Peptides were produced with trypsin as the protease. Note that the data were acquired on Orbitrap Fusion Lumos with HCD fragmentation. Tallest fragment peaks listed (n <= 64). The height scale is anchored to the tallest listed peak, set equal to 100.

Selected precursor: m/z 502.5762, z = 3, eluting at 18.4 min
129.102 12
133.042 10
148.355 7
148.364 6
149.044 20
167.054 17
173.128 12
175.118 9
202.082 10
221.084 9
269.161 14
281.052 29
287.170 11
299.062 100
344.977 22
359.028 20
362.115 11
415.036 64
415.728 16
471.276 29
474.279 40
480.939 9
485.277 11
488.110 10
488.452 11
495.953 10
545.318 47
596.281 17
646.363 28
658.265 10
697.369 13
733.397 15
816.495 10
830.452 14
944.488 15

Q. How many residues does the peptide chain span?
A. Residue count: 15.

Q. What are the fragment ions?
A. {"175.118": "y1", "474.279": "y3", "545.318": "y4", "646.363": "y5", "733.397": "y6", "830.452": "y7", "415.728": "y7 2+", "944.488": "y9", "596.281": "y11 2+", "202.082": "b3", "658.265": "b8-H2O", "362.115": "int(C(cam)SGG)", "133.042": "immonium C(cam)"}

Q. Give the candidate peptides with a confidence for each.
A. GGSLC(cam)SGGPSTAGK(gg)R
Confidence in the match: 0.99
Lower-ranked matches: none close

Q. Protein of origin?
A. E3 ubiquitin-protein ligase UBR3 (Ubr3, Q5U430), residues 1467 to 1481.

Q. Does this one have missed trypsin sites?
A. None present.

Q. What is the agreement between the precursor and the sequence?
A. Taking 502.5757 as the calculated m/z, the error equals +1.0 ppm.

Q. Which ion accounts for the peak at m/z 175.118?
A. The ion observed at m/z 175.118 is y1. It represents the last residue (R), charge 1+.